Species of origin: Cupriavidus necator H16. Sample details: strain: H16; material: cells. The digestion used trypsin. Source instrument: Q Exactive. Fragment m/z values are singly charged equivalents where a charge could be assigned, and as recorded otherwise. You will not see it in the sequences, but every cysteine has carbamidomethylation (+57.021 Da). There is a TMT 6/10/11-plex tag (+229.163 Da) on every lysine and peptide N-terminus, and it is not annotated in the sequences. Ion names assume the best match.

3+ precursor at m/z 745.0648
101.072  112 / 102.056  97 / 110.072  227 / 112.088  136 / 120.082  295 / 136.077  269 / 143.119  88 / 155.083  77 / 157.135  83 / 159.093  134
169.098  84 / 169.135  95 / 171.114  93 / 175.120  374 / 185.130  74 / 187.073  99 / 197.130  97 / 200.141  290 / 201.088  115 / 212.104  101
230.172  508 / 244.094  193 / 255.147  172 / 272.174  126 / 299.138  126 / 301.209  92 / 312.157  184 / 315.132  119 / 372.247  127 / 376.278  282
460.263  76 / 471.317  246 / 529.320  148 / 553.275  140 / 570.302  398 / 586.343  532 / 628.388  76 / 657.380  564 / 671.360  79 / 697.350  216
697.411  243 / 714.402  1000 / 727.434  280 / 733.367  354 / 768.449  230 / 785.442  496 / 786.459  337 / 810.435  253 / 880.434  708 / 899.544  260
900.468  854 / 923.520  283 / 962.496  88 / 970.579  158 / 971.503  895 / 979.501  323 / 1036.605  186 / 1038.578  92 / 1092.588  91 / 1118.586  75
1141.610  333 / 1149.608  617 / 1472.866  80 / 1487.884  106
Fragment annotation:
- 175.120: y1 +R
- 272.174: y2 +P
- 570.302: y5 +PNS
- 733.367: y6 +Y
- 880.434: y7 +F
- 979.501: y8 +V
- 1092.588: y9 +L
- 1149.608: y10 +G
- 301.209: b1 +A
- 372.247: b2 +A
- 471.317: b3 +V
- 586.343: b4 +D
- 657.380: b5 +A
- 714.402: b6 +G
- 785.442: b7 +A
- 900.468: b8 +D
- 971.503: b9 +A
- 1141.610: b11 +IG
- 255.147: y2-NH3
- 553.275: y5-NH3
- 143.119: int(AV-CO)
- 157.135: int(AI-CO)
- 171.114: int(AV)
- 185.130: int(AI)
- 187.073: int(DA)
- 212.104: int(PN)
- 244.094: int(DAG)
- 299.138: int(PNS)
- 315.132: int(DAGA)
- 112.088: immonium R-NH3
- 120.082: immonium F
- 136.077: immonium Y
- 230.172: tag ion
Matches:
- AAVDAGADAIGLVFYPNSPR: very strong, 99%
Chemical formula: C98[13C]4H158N25[15N]O30
Monoisotopic mass: 2232.1742 Da
Precursor mass error: -0.7 ppm
Explained intensity: 68%
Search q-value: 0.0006